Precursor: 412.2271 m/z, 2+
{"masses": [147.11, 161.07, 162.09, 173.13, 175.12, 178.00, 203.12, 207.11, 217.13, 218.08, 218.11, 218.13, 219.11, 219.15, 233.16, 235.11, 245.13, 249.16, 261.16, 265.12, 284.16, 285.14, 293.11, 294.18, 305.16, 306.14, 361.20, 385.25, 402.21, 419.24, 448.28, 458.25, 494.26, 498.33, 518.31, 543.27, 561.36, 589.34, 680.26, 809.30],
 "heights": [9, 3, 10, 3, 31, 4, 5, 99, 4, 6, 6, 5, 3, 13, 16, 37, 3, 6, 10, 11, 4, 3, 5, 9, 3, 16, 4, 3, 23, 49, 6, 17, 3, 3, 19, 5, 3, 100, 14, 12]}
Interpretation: SFAVPFR 95%
Modified residues: none; Molecular formula: C40H58N10O9; Calculated mass: 822.4388 Da; Mass error: +1.0 ppm; Explained intensity: 66%; Backbone bonds with an ion: 4 of 6; Species: Homo sapiens; Order taken from the database: S1-F2, P5-F6
Annotated peaks: 175.12 [y1]; 207.11 [a2]; 217.13 [internal PF-28]; 219.11 [internal FA]; 235.11 [b2]; 245.13 [internal PF]; 305.16 [y2-17]; 306.14 [b3]; 402.21 [y3-17]; 419.24 [y3]; 518.31 [y4]; 589.34 [y5]

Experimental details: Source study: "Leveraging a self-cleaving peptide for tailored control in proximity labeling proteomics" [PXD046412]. Sample origin: Homo sapiens. Conditions of this sample: material: cells; extract: streptavidin pull-down of biotinylated proteins. Protein digestion was performed with trypsin. Data acquired on Q Exactive HF. Where isotope peaks gave a fragment's charge, it was converted to its singly charged m/z.